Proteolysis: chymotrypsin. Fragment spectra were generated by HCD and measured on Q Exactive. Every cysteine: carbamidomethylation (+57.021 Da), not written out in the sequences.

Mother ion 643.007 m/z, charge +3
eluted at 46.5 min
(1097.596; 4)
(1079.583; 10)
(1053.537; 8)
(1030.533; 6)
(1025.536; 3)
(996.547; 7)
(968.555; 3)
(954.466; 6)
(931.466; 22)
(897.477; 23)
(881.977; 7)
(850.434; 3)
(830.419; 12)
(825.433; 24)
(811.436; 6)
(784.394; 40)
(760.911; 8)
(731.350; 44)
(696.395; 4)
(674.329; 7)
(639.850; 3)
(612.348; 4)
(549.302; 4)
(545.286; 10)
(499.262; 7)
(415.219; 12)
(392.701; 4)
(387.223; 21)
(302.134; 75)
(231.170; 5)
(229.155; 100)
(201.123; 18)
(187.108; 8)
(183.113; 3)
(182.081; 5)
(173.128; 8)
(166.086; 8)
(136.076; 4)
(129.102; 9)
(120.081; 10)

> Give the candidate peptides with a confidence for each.
RDVQIGDIVTVGECRPL - very high, 99%

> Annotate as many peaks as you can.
{"VT-CO internal": 173.128, "VT-H2O internal": 183.113, "VT internal": 201.123, "y2": 229.155, "b7 2+": 392.701, "b4": 499.262, "y4": 545.286, "b10 2+": 549.302, "b5": 612.348, "y5": 674.329, "y6": 731.350, "b7": 784.394, "y7": 830.419, "b8": 897.477, "y8": 931.466, "a9": 968.555, "b9": 996.547, "y9": 1030.533, "b10-H2O": 1079.583, "b10": 1097.596}

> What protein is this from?
Small ribosomal subunit protein uS17 (RPS11, P62280), residues 118 to 134.